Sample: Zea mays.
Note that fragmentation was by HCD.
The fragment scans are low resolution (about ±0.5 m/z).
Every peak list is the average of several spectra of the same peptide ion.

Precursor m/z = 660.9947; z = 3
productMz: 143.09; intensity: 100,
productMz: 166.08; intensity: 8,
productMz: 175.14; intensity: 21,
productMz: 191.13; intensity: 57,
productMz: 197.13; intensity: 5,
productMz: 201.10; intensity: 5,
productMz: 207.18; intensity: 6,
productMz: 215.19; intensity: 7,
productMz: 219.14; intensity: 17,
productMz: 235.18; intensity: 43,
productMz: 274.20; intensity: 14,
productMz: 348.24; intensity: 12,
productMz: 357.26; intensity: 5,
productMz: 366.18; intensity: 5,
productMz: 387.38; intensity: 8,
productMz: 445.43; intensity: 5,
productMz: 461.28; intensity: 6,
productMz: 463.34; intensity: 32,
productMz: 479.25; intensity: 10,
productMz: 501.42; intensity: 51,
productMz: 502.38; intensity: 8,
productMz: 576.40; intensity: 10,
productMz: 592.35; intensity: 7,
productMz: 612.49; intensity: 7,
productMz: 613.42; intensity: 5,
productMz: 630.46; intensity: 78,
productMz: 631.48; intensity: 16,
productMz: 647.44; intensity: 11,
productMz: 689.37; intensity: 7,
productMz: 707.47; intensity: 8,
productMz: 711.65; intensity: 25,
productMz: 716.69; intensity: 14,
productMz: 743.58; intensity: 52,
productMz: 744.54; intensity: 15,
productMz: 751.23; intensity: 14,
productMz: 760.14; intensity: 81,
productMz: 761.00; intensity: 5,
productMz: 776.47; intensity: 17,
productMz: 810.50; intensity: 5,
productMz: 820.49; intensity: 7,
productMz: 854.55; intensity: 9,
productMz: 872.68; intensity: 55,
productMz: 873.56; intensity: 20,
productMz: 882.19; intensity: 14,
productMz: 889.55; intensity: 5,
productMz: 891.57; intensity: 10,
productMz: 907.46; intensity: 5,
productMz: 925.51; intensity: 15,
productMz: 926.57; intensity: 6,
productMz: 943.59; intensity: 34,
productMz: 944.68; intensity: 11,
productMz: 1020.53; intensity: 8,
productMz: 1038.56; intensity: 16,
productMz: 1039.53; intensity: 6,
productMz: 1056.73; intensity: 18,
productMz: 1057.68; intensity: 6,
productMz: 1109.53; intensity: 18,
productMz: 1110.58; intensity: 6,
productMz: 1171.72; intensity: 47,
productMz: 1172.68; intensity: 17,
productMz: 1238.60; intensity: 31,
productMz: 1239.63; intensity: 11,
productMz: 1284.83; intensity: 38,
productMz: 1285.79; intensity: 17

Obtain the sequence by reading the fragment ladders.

The precursor, m/z 660.9947 with charge state 3+, has neutral mass 1979.962 Da.

y series (read from the C-terminus; start 19.018, water plus a proton):
y1 175.14: +156.12 = R
y2 274.20: +99.06 = V
y3 387.38: +113.18 = L/I
y4 501.42: +114.04 = N
y5 630.46: +129.04 = E
y6 743.58: +113.12 = L/I
y7 872.68: +129.10 = E
y8 943.59: +70.91 = A
y9 1056.73: +113.14 = L/I
y10 1171.72: +114.99 = D
y11 1284.83: +113.11 = L/I
Gap between the last y ion and the whole peptide (MH+): 696.14 = residues not identified by this step

b ladder, read from the N-terminal end, beginning with a proton (1.007):
b2 219.14: +218.13 = a mass that would fit A + F, or A + M(+15.99), or C + D, or M + S
b3 348.24: +129.10 = E
b(n) 810.50: +462.26 = residues not identified by this step
b(n) 925.51: +115.01 = D
b(n) 1038.56: +113.05 = L/I
b(n) 1109.53: +70.97 = A
b(n) 1238.60: +129.07 = E

The complement of y 1284.83 lies 348.91 from b 348.24: a mass that would fit W + Y

From these steps alone: {218.13}E{348.91}LDLAELENLVR. L stands for leucine or isoleucine, which have the same mass.

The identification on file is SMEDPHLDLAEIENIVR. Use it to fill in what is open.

218.13: SM, 218.073 by calculation
348.91: DPH, 349.139 by calculation
Peptide mass: 1979.962 Da (calculated).

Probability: 99%
Assigned peaks: 175.14 [y1] | 191.13 [a2] | 201.10 [b2-H2O] | 219.14 [b2] | 274.20 [y2] | 348.24 [b3] | 387.38 [y3] | 463.34 [b8++ or b4] | 501.42 [y4] | 502.38 [y4 iso1] | 612.49 [y5-H2O] | 630.46 [y5] | 631.48 [y5 iso1] | 711.65 [y12++] | 743.58 [y6] | 744.54 [y6 iso1] | 751.23 [y13-H2O++] | 760.14 [y13++] | 810.50 [b7] | 854.55 [b15++ or y7-H2O] | 872.68 [y7] | 873.56 [y7 iso1] | 882.19 [y15++] | 907.46 [b8-H2O] | 925.51 [b8] | 943.59 [y8] | 944.68 [y8 iso1] | 1020.53 [b9-H2O] | 1038.56 [b9] | 1039.53 [b9 iso1] | 1056.73 [y9] | 1057.68 [y9 iso1] | 1109.53 [b10] | 1110.58 [b10 iso1] | 1171.72 [y10] | 1172.68 [y10 iso1] | 1238.60 [b11] | 1239.63 [b11 iso1] | 1284.83 [y11] | 1285.79 [y11 iso1]